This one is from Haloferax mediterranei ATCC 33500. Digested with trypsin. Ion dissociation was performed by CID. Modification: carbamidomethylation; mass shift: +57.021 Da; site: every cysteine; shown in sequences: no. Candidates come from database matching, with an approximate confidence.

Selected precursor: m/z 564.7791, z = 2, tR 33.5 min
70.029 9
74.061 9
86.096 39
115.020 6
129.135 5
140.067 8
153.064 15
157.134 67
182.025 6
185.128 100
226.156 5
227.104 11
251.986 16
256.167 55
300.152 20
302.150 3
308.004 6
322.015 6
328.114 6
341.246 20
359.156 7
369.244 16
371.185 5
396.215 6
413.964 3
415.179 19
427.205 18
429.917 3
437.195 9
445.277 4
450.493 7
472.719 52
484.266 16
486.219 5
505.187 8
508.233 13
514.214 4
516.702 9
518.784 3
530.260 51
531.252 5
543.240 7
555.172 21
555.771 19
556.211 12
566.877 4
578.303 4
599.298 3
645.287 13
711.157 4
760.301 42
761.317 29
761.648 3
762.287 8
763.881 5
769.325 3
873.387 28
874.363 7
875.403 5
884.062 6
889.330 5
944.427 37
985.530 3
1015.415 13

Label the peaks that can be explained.
185.128 is b2 | 157.134 is a2 | 256.167 is b3 | 472.719 is y8(2+) | 530.260 is y4 | 760.301 is y6 | 86.096 is immonium L/I | 944.427 is y8 | 873.387 is y7 | 300.152 is internal AID | 555.771 is p-18(2+) | 415.179 is internal AIDD | 484.266 is b5 | 369.244 is b4 | 645.287 is y5 | 508.233 is y9(2+) | 437.195 is y7(2+) | 328.114 is internal DDP | 599.298 is b6

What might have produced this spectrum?
LAAIDDPEER
Confidence in the match: firm
Alternative assignments: none in contention